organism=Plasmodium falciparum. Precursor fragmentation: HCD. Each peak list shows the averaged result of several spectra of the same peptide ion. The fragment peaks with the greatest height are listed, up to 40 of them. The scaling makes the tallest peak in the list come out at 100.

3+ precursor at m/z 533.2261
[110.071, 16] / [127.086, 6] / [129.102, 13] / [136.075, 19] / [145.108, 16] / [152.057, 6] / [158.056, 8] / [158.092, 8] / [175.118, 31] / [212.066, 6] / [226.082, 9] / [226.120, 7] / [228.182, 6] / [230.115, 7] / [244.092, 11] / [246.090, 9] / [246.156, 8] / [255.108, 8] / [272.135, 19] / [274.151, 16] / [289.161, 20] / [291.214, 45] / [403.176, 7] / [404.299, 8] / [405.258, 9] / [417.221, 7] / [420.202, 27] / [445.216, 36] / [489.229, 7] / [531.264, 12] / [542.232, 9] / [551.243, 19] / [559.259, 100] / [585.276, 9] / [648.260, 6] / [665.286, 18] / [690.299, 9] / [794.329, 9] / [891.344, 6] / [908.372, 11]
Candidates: {"[iTRAQ4plex]-EGNNMNENMMNR": 0.99}
Formula: C57[13C]3H100N21[15N]O23S3; Monoisotopic mass: 1596.6565 Da; Intensity explained: 70%; Cleavages seen: 10 of 11; Residues the ladder does not order: G2-N3
Fragment assignments:
whole tag: 145.108
y1-NH3+: 158.092
y1+: 175.118
int(NE-H2O): 226.082
int(NE): 244.092
int(NM): 246.090
a1+: 246.156
y2-NH3+: 272.135
b1+: 274.151
y2+: 289.161
y3-NH3+: 403.176
a3+: 417.221
y3+: 420.202
b3+: 445.216
a4+: 531.264
b4-NH3+: 542.232
y4+: 551.243
b4+: 559.259
y5-NH3+: 648.260
y5+: 665.286
b5+: 690.299
y6+: 794.329
y7-NH3+: 891.344
y7+: 908.372